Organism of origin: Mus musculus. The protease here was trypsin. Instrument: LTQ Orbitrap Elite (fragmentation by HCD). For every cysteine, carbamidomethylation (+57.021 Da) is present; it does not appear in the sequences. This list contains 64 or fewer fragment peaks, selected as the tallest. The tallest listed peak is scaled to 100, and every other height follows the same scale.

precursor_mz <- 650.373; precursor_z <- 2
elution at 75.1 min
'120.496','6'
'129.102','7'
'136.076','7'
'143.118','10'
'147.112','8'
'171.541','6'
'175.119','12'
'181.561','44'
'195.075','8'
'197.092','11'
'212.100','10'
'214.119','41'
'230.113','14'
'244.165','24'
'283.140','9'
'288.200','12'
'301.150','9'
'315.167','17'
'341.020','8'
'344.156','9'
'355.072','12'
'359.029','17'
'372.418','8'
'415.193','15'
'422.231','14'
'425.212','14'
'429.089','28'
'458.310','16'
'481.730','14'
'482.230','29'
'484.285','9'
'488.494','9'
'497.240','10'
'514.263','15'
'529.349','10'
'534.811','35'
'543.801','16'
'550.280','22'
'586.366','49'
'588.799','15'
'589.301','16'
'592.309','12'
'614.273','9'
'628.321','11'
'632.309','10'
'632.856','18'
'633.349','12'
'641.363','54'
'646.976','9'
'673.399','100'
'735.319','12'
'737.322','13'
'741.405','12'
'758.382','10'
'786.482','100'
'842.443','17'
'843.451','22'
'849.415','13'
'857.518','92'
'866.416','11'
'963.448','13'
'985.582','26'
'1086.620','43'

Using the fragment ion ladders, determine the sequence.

The precursor's neutral mass is 1298.731 Da, given m/z 650.373 and charge 2+.

y series, C-terminal residue first, counted from water plus a proton (19.018):
y1 175.119: +156.101 = R
y2 288.200: +113.081 = L/I
y4 458.310: +170.110 = maybe A + V, or G + L/I; order not shown
y5 529.349: +71.039 = A
y6 586.366: +57.017 = G
y7 673.399: +87.033 = S
y8 786.482: +113.083 = L/I
y9 857.518: +71.036 = A
y10 985.582: +128.064 = Q
y11 1086.620: +101.038 = T
From the final y ion to the whole peptide (MH+): 213.12 = maybe G + R, or N + V; order not shown

The b series goes from the N-terminus, and its starting value is a proton (1.007):
b2 214.119: +213.112 = maybe G + R, or N + V; order not shown
b3 315.167: +101.048 = T
b5 514.263: +199.096 = maybe A + Q; order not shown
b(n) 842.443: +328.180 = a gap (residues unknown)

Partial sequence: (213.112 Da)TQALSGA(170.110 Da)LR. Mass does not tell L from I, so L stands for either.

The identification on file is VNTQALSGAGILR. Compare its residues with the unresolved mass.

VN weighs 213.111, for the gap of 213.112.
GI weighs 170.106, for the gap of 170.110.
The whole peptide comes to 1298.731 Da, against 1298.731 measured.

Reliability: almost certain
Interpreted peaks:
- 175.119: y1 +R
- 288.200: y2 +L
- 458.310: y4 +GI
- 529.349: y5 +A
- 586.366: y6 +G
- 673.399: y7 +S
- 786.482: y8 +L
- 857.518: y9 +A
- 985.582: y10 +Q
- 1086.620: y11 +T
- 214.119: b2 +VN
- 315.167: b3 +T
- 514.263: b5 +QA
- 842.443: b9
- 484.285: y10-H2O^2
- 534.811: y11-H2O^2
- 197.092: b2-NH3
- 425.212: b4-H2O
- 497.240: b5-NH3
- 641.363: prec-H2O^2
- 230.113: internal-TQ
- 283.140: internal-TQA-H2O
- 301.150: internal-TQA
- 344.156: internal-NTQ
- 415.193: internal-NTQA